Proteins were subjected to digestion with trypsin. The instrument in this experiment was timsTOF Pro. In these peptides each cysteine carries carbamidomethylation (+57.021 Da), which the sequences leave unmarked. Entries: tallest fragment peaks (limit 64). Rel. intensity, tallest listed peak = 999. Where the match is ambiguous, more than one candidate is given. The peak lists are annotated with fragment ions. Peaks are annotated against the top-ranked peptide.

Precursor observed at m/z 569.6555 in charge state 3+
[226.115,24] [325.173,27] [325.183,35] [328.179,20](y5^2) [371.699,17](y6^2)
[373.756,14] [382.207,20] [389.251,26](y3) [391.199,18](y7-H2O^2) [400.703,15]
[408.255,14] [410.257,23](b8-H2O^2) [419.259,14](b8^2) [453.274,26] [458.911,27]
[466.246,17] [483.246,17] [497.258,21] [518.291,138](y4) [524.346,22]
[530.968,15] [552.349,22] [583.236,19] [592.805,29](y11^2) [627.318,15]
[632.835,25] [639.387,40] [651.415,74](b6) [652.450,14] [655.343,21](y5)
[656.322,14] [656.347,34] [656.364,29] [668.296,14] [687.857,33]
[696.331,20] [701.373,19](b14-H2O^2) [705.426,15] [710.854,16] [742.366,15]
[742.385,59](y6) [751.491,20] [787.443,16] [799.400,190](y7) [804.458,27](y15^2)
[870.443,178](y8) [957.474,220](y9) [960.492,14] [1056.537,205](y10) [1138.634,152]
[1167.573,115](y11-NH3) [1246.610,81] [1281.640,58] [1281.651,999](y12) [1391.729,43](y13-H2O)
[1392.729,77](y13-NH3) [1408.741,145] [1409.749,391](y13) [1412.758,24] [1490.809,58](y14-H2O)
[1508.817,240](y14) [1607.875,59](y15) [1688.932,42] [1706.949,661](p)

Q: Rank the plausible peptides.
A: VVVKPQVSAGSHETIR
Reliability: near certain, 99%
Next best: n/a

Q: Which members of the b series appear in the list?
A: b6 and b8.